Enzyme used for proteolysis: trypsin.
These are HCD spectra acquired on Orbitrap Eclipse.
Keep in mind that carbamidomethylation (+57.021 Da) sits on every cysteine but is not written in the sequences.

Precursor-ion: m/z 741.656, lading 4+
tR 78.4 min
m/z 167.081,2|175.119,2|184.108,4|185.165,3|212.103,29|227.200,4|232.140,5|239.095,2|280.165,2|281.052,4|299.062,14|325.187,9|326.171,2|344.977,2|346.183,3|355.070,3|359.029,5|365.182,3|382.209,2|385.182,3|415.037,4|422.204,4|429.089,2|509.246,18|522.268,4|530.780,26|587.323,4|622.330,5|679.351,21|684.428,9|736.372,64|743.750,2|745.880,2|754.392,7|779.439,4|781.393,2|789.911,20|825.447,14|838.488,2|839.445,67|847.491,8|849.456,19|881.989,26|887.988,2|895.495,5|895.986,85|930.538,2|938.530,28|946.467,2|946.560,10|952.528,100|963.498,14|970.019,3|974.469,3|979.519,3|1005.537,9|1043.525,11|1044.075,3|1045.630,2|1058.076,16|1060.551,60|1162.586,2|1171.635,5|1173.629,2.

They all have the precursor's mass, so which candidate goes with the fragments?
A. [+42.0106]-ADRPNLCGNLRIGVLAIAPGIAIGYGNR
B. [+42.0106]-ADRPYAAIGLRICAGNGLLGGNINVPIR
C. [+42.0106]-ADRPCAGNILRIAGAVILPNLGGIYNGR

Answer: C ([+42.0106]-ADRPCAGNILRIAGAVILPNLGGIYNGR). Counting the matched b and y ions gives 8 for A, 2 for B and 21 for C.

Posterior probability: 99%
Annotation: y1 at 175.119; int PN-CO at 184.108; int PN at 212.103; y2 at 232.140; int LPN at 325.187; y3 at 346.183; int PNLG at 382.209; b3 at 385.182; y4 at 509.246; y10-NH3++ at 522.268; y10++ at 530.780; y11++ at 587.323; y5 at 622.330; y6 at 679.351; y7 at 736.372; b14-NH3++ at 745.880; b14++ at 754.392; b15-NH3++ at 781.393; b15++ at 789.911; b16++ at 839.445; y8 at 849.456; b17++ at 895.986; y9-NH3 at 946.467; b18++ at 952.528; y9 at 963.498; y10-NH3 at 1043.525; b20++ at 1058.076; y10 at 1060.551; b23++ at 1171.635; y11 at 1173.629